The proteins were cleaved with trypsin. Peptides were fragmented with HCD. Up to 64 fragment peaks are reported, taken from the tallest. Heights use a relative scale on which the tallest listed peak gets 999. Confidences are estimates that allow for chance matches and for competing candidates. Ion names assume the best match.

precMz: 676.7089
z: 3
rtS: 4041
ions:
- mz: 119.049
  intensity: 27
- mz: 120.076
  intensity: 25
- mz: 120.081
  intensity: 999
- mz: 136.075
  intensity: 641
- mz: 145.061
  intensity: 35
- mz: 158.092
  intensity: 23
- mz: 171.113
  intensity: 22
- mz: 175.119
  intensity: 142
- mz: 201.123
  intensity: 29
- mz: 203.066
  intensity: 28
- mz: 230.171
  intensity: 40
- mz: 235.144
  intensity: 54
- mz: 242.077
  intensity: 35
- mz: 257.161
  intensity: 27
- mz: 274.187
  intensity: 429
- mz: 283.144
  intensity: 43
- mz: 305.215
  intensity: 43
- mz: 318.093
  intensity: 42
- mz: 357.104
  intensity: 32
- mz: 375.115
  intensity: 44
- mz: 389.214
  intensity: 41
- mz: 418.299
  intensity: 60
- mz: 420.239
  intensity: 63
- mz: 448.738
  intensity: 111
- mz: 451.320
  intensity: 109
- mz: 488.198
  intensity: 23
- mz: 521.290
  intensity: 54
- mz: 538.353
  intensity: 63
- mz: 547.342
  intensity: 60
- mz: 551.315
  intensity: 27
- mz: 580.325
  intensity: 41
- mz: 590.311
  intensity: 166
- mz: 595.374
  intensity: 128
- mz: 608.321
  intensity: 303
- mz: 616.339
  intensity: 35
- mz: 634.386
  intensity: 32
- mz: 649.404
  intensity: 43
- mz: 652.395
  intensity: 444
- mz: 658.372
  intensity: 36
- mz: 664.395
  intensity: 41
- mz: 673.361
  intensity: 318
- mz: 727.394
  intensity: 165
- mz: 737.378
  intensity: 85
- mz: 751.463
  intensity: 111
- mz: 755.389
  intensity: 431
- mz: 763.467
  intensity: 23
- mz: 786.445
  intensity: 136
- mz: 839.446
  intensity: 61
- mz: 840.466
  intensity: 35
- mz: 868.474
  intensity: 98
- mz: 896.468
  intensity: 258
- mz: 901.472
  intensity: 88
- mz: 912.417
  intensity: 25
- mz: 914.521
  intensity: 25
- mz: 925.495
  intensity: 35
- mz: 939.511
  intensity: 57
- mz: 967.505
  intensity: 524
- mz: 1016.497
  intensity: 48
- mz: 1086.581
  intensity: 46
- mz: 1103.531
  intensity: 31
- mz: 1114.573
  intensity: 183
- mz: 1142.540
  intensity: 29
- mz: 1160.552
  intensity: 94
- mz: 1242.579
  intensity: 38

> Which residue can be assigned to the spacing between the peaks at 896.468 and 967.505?
The gap comes to 71.037. The residue that fits is alanine (A), residue mass 71.037.

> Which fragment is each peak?
  120.081 F immonium
  136.075 Y immonium
  145.061 GS internal
  305.215 intact tag
  418.299 b1
  451.320 y1
  538.353 y2
  547.342 b2
  595.374 y3
  634.386 y4-H2O
  652.395 y4
  658.372 b3-H2O
  751.463 y5
  839.446 b4
  868.474 a5
  896.468 b5
  914.521 y6
  939.511 a6
  967.505 b6
  1086.581 a7
  1114.573 b7

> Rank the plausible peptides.
(tmtpro)-LEEYGAFYVGGSK(tmtpro) (prob. 0.90)

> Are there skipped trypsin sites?
There are none.

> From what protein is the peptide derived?
2-(3-amino-3-carboxypropyl)histidine synthase subunit 2 (DPH2, Q9BQC3), residues 211 to 223.

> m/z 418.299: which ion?
The signal at m/z 418.299 corresponds to b1, namely the first residue (L), charge 1+.